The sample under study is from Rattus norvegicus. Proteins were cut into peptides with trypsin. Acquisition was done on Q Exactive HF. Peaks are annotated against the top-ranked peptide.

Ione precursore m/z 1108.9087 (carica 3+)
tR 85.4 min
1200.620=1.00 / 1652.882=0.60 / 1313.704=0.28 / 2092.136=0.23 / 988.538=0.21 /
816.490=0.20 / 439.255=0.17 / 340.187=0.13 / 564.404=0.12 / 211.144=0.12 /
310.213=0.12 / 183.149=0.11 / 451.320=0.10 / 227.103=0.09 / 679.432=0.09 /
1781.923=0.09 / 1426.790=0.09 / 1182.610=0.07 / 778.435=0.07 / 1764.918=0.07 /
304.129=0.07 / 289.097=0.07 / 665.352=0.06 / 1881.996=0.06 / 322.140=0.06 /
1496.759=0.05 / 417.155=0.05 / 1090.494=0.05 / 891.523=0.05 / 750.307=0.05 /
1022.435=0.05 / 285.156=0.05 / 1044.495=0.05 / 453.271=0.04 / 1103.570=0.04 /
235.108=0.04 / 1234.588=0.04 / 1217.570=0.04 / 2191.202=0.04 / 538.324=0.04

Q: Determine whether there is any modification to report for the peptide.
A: Yes, modified as follows: carbamidomethylation on C5 and a TMTpro tag on K27.

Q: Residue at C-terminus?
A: Lysine, i.e. K.

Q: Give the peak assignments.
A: 451.32 [y1 +K[+304.2071]]; 564.40 [y2 +L]; 679.43 [y3 +D]; 816.49 [y4 +H]; 988.54 [y6 +GD]; 1103.57 [y7 +D]; 1200.62 [y8 +P]; 1313.70 [y9 +L]; 1426.79 [y10 +I]; 1652.88 [y12 +PE]; 1781.92 [y13 +E]; 235.11 [b2 +YA]; 322.14 [b3 +S]; 1022.44 [b9]; 1234.59 [b11 +IV]; 1182.61 [y8-H2O]; 304.13 [b3-H2O]; 1217.57 [b11-NH3]; 183.15 [int. PI-CO]; 211.14 [int. PI]; 227.10 [int. EP]; 285.16 [int. NGI]; 289.10 [int. C[+57.0215]Q]; 310.21 [int. IVP]; 340.19 [int. PEI]; 417.16 [int. C[+57.0215]QQ]; 439.26 [int. PIVE]; 453.27 [int. PEIL]; 665.35 [int. PIVEPE]

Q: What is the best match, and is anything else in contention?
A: YASIC[+57.0215]QQNGIVPIVEPEILPDGDHDLK[+304.2071] [secure]

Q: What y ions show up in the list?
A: y1, y2, y3, y4, y6, y7, y8, y9, y10, y12 and y13.